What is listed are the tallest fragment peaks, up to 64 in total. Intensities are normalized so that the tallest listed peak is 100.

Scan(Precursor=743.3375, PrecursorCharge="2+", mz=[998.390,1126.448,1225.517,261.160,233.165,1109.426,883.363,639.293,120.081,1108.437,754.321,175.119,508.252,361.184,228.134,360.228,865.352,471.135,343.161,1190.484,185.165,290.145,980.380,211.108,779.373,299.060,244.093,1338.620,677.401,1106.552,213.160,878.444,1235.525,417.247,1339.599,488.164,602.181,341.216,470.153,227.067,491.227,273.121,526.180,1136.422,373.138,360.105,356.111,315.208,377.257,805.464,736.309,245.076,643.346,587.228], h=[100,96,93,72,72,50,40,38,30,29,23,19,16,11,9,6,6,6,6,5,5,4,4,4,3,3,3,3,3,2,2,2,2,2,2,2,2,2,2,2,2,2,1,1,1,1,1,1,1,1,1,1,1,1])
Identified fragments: 120.081 = imm F, 175.119 = y1, 185.165 = int LV-CO, 213.160 = int LV, 227.067 = int DE-H2O, 228.134 = int VQ, 233.165 = a2, 244.093 = int QD, 245.076 = int DE, 261.160 = b2, 273.121 = y2-NH3, 290.145 = y2, 341.216 = int LVQ, 343.161 = int VQD, 360.105 = int DED, 360.228 = b3, 361.184 = y3, 373.138 = int QDE, 488.164 = int QDED, 491.227 = y4-NH3, 508.252 = y4, 639.293 = y5, 736.309 = y6-H2O, 754.321 = y6, 865.352 = y7-H2O, 883.363 = y7, 980.380 = y8-H2O, 998.390 = y8, 1108.437 = y9-H2O, 1109.426 = y9-NH3, 1126.448 = y9, 1225.517 = y10
Peptide call: FLVQDEDMFADR - near certain
Share of listed intensity explained: 93%
Cleavages seen: 10 of 11
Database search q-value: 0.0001
From protein: 1-phosphatidylinositol 4,5-bisphosphate phosphodiesterase gamma (LOC113505041, A0A7E5WSW5)
Organism: Trichoplusia ni
Precursor neutral mass: 1484.660 Da
Order taken from the database: F1-L2

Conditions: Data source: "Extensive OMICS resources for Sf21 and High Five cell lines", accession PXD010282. Species listed for the study: Spodoptera frugiperda and Trichoplusia ni. Peptides were generated by digestion with trypsin. Fragment peaks have been charge-reduced to 1+ wherever their charge could be determined.